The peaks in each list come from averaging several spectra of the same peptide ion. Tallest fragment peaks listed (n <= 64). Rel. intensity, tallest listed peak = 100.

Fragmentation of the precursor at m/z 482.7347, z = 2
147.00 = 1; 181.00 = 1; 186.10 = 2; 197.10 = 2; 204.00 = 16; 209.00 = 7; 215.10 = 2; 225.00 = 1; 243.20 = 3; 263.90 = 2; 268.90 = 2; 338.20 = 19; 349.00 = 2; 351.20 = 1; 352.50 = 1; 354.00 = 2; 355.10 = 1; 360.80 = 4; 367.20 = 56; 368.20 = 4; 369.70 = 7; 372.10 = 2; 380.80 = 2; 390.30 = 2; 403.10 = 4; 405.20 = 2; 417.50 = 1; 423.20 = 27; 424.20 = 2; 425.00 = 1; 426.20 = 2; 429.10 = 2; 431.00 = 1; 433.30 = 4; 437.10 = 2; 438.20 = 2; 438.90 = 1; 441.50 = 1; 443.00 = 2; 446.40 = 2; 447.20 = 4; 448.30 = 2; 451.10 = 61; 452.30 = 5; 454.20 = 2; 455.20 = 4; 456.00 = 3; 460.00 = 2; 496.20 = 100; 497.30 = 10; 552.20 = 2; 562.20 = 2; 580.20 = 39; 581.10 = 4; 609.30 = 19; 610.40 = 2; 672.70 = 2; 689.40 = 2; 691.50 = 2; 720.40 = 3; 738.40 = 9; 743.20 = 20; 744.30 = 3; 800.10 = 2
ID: EPEIEYGK
Match confidence: 0.99
Competing matches: n/a
Chemical formula: C43H65N9O16 | Organism: Schizosaccharomyces pombe | Stretches of unproven order: E1-P2, G7-K8
Fragment ions: y4 at 496.20 | b4-18 at 451.10 | y3 at 367.20 | b5-18 at 580.20 | b6-18 at 743.20 | b3-18 at 338.20 | y5 at 609.30 | y2 at 204.00 | y4 13C at 497.30 | y6 at 738.40 | y6^2 at 369.70 | b2-18 at 209.00 | b4-18 13C at 452.30 | b5-18 13C at 581.10 | y3 13C at 368.20 | y6-18 at 720.40 | y5 13C at 610.40 | y2-18 at 186.10

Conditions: The sample derives from Schizosaccharomyces pombe. The peptide ions were fragmented by CID. The fragment scans are low resolution (about ±0.5 m/z).